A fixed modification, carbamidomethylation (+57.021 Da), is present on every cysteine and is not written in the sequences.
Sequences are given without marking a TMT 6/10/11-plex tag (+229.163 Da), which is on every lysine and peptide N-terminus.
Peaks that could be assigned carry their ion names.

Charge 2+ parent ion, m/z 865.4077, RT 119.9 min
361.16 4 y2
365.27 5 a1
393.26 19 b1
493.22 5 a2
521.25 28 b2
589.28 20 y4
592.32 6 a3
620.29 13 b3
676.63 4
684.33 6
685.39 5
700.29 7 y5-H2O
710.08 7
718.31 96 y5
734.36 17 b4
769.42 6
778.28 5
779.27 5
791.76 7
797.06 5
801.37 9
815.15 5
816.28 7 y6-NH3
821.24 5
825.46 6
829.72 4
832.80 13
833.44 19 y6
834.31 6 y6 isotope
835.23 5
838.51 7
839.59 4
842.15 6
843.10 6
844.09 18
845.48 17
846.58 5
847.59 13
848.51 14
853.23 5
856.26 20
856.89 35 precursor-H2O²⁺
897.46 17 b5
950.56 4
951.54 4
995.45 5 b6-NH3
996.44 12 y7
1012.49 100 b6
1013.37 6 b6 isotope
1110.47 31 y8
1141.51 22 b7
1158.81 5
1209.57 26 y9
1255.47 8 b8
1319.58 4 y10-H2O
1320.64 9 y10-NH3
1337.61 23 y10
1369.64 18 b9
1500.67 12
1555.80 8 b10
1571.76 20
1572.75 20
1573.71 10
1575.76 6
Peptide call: YQVNYDENNWR
Match probability: 99%
Elemental formula: C74[13C]4H109N20[15N]O24
Calculated monoisotopic mass: 1728.8059 Da
Mass error: -2.9 ppm
Intensity explained: 66%
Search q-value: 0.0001
Species: Rattus norvegicus
Termini: one end was not made by the enzyme
Residues the ladder does not order: none

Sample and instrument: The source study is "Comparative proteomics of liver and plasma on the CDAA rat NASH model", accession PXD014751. The sample originates from Rattus norvegicus. Sample conditions: strain: Han Wistar (RjHan:WI); time: 12 weeks on diet; diet: CDAA and CSAA animals mixed in one TMT plex. Digested with trypsin. Instrument = Orbitrap Fusion Lumos; fragmentation = CID. Fragment masses are of low resolution, good to about 0.5 m/z.